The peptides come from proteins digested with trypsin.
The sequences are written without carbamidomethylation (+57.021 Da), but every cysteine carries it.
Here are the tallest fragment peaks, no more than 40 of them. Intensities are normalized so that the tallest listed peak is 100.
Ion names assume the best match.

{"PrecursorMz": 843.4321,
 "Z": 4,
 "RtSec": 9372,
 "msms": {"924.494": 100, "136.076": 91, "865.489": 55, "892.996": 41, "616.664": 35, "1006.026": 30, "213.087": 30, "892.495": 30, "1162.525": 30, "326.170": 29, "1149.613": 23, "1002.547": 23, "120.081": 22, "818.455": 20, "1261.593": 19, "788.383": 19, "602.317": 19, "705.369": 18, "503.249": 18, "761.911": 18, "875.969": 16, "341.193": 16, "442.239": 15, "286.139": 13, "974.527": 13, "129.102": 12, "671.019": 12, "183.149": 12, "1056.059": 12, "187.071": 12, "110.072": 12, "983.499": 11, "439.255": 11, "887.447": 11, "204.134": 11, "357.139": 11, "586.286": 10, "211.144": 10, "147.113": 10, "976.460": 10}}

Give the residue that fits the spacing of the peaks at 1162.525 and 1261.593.
The distance between the peaks is 99.068, which fits the residue mass of valine (V), 99.068.

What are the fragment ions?
  110.072 imm. H
  129.102 y1-H2O
  136.076 imm. Y
  147.113 y1
  183.149 internal PI-CO
  187.071 internal GE
  204.134 y2
  211.144 internal PI
  213.087 internal PD
  286.139 internal EVG
  326.170 internal PDI
  341.193 y3
  357.139 b4-H2O
  439.255 internal PDII
  442.239 y4
  503.249 internal EPIY
  602.317 internal PIYEV
  616.664 y16 3+
  671.019 y17 3+
  705.369 y12 2+
  761.911 y13 2+
  818.455 y14 2+
  865.489 y8
  875.969 y15 2+
  924.494 y16 2+
  976.460 b9
  1002.547 y9
  1006.026 y17 2+
  1162.525 b11
  1261.593 b12

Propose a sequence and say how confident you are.
  ASSEPIYEVGEVVYPDIIMIYHPQVVTHGK [0.99]

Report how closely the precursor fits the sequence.
Theory gives m/z 843.4312; the error is then +1.1 ppm.

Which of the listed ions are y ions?
y1, y2, y3, y4, y8, y9, y12, y13, y14, y15, y16 and y17.